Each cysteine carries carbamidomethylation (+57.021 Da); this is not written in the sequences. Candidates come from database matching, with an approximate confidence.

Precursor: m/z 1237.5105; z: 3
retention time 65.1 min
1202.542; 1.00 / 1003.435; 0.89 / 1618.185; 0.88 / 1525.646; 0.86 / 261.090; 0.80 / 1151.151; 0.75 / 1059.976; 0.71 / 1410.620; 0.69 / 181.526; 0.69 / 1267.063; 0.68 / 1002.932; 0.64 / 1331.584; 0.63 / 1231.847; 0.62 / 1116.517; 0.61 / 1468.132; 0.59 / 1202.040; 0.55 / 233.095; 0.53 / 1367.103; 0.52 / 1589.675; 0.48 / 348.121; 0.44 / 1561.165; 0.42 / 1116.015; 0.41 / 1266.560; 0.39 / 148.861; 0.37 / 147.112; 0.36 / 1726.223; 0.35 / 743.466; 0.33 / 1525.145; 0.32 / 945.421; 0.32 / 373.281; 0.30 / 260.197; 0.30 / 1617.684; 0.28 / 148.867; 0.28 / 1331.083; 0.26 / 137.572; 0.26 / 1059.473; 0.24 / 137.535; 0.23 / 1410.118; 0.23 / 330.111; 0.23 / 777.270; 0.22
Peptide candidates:
- MESEGGADDSAEEGDLLDDDDNEDRGDDQLELIK, almost certain
Formula: C146H228N40O71S | Theoretical neutral mass: 3709.5181 Da | Precursor mass error: -2.3 ppm | Bond coverage: 17 of 33 | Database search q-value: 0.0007 | From protein: Heterogeneous nuclear ribonucleoproteins C1/C2 (HNRNPC, P07910) | Position in protein: 251-284 | Taxon: Homo sapiens | Observed mass: 3709.510 Da
Annotation: y1 (147.11), a2 (233.10), y2 (260.20), b2 (261.09), b3-18 (330.11), b3 (348.12), y3 (373.28), y6 (743.47), b8 (777.27), y16^2 (945.42), y17^2 (1002.93), y17^2 iso1 (1003.44), y18^2 (1059.47), y19^2 (1116.02), y19^2 iso1 (1116.52), y21^2 (1202.04), y21^2 iso1 (1202.54), y22^2 (1266.56), y22^2 iso1 (1267.06), y23^2 (1331.08), y23^2 iso1 (1331.58), y25^2 (1410.12), y25^2 iso1 (1410.62), y27^2 (1525.15), y27^2 iso1 (1525.65), y30^2 (1617.68), y30^2 iso1 (1618.19)

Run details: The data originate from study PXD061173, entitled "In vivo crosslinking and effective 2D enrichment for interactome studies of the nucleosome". Species of origin: Homo sapiens. The proteins were cleaved with trypsin. Instrument: Orbitrap Eclipse; fragmentation: HCD.